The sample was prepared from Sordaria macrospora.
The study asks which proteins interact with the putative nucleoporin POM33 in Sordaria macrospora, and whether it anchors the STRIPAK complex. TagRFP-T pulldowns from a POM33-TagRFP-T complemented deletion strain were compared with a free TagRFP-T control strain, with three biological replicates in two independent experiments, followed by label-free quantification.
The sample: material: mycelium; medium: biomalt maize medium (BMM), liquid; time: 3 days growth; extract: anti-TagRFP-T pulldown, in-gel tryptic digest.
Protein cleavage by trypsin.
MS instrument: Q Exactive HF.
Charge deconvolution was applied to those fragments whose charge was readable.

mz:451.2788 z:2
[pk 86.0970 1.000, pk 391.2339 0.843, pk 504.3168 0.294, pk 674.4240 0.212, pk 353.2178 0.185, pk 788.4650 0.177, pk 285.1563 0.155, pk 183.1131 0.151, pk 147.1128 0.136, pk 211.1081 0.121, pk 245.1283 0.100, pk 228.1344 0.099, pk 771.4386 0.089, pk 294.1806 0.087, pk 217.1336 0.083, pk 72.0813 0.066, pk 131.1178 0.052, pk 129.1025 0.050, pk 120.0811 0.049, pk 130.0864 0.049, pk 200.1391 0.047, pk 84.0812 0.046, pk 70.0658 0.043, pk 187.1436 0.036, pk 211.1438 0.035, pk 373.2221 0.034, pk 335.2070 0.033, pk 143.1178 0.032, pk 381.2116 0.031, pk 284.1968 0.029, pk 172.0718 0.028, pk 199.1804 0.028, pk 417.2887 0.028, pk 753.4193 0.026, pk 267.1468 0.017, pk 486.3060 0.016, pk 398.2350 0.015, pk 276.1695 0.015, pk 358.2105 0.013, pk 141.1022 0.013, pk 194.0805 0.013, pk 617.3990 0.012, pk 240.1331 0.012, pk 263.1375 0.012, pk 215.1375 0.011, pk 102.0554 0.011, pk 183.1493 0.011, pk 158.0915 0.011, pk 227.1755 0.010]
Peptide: LNGILPFK, 99%
Calculated mass: 900.5433 Da
Error: -0.3 ppm
Explained intensity: 85%
Bond coverage: 7 of 7
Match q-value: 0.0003
From protein: Uncharacterized protein (SMACR_00311, A0A8S9A492)
Location: 219-226
Peak annotations: {"imm P": 70.0658, "imm K-NH3": 84.0812, "imm L/I": 86.0970, "imm F": 120.0811, "y(1)-H2O": 129.1025, "y(1)-NH3": 130.0864, "y(1)": 147.1128, "internal NG": 172.0718, "internal LP-CO": 183.1493, "internal IL-CO": 199.1804, "a(2)": 200.1391, "b(2)-NH3": 211.1081, "internal LP": 211.1438, "internal PF-CO": 217.1336, "internal IL": 227.1755, "b(2)": 228.1344, "internal PF": 245.1283, "b(3)-H2O": 267.1468, "y(2)-H2O": 276.1695, "internal GIL": 284.1968, "b(3)": 285.1563, "y(2)": 294.1806, "internal LPF": 358.2105, "y(3)-H2O": 373.2221, "b(4)-NH3": 381.2116, "y(3)": 391.2339, "b(4)": 398.2350, "y(4)-H2O": 486.3060, "y(4)": 504.3168, "y(5)": 617.3990, "y(6)": 674.4240, "y(7)-NH3": 771.4386, "y(7)": 788.4650}